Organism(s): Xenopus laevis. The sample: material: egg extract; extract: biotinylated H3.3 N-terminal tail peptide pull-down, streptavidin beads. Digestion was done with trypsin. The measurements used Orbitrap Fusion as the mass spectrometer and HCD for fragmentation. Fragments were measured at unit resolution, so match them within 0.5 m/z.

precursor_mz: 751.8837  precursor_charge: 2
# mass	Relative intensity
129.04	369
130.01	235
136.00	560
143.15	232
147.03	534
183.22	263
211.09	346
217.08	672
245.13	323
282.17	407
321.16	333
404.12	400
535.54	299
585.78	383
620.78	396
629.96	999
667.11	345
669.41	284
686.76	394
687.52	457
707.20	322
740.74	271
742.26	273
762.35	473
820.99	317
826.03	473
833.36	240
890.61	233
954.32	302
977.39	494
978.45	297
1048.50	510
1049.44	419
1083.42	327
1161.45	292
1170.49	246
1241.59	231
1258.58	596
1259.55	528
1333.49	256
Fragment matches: y1-H2O 129.04, y1 147.03, a2 217.08, b2 245.13, y12^2+ 629.96, y7 762.35, y9 977.39, y9 isotope 978.45, y10 1048.50, y10 isotope 1049.44, y11 1161.45, y12-NH3 1241.59, y12 1258.58, y12 isotope 1259.55
Plausible peptides:
1) PFPLASQGSQQSQK - 0.99
Mods: none
Formula: C65H103N19O22
Precursor mass error: +0.2 ppm
Share of listed intensity explained: 44%
Bond coverage: 6 of 13
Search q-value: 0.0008
Measured neutral mass: 1501.753 Da